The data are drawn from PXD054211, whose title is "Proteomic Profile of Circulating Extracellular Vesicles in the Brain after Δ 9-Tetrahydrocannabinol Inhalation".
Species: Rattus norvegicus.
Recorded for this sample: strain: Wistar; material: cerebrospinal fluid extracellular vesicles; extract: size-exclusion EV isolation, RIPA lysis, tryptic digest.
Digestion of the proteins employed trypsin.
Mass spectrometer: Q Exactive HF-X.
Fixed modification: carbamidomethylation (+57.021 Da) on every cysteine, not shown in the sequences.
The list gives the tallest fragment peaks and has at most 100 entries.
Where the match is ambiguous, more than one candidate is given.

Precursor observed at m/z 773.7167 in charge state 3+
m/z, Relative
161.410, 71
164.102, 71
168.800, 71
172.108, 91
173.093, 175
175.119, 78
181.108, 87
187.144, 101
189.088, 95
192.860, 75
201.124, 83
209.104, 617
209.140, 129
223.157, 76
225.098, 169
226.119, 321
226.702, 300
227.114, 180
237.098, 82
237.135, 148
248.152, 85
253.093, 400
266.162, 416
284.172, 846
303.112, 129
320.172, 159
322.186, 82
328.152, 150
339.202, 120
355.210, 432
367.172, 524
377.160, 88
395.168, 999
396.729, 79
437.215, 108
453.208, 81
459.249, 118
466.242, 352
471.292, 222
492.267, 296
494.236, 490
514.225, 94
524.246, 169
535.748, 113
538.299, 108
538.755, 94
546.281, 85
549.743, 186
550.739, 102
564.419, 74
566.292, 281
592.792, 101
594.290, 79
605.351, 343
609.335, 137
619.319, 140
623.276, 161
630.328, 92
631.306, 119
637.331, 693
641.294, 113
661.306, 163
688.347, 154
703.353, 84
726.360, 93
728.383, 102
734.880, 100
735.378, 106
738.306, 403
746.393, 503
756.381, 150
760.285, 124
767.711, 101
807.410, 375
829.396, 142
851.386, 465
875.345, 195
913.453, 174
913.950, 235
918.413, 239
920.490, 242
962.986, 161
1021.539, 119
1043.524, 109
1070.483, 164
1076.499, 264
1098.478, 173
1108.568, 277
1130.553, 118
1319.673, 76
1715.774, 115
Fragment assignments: none made
What it could be: unassigned
Observed mass: 2318.128 Da